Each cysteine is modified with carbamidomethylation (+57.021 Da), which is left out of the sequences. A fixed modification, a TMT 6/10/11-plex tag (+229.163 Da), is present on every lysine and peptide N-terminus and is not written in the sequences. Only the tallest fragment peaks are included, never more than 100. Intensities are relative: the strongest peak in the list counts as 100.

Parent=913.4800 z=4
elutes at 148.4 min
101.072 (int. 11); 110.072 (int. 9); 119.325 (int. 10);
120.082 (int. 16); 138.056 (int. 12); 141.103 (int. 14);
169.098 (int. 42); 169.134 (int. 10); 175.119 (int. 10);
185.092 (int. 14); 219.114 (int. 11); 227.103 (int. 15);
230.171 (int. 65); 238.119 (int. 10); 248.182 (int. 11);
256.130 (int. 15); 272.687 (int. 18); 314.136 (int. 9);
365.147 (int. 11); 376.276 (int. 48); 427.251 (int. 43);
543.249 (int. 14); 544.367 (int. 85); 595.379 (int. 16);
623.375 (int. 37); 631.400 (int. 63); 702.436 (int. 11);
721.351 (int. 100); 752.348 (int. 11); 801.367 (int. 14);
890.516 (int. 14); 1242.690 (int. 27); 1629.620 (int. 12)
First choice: GAS(ph)PVPESSLTADLLSVDAFAAPSPASTASPAK
Conf.: strong
PTMs: phosphorylation on S3 | Matched intensity: 81% | Backbone bonds with an ion: 7 of 32 | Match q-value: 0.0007 | Species: Mus musculus | Observed mass: 3649.891 Da
Interpreted peaks: 120.082 imm. F, 141.103 internal AP-CO, 169.098 internal AP, 185.092 internal PS, 219.114 internal AF, 227.103 internal PE, 230.171 intact tag, 238.119 internal APS-H2O, 256.130 internal APS, 272.687 y3^2+, 314.136 internal PES, 376.276 y1, 427.251 b3-H3PO4, 544.367 y3, 623.375 b5-H3PO4, 631.400 y4, 702.436 y5, 721.351 b5, 890.516 y7, 1242.690 y11

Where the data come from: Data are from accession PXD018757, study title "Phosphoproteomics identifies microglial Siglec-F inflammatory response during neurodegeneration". The sample analysed here came from Mus musculus. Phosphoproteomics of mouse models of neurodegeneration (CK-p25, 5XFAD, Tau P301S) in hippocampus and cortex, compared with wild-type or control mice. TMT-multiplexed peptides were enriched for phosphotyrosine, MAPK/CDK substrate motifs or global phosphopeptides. The sample: method: TMT labelled, phosphopeptide enrichment, LC-MS/MS. Digested with trypsin. Acquired with HCD fragmentation.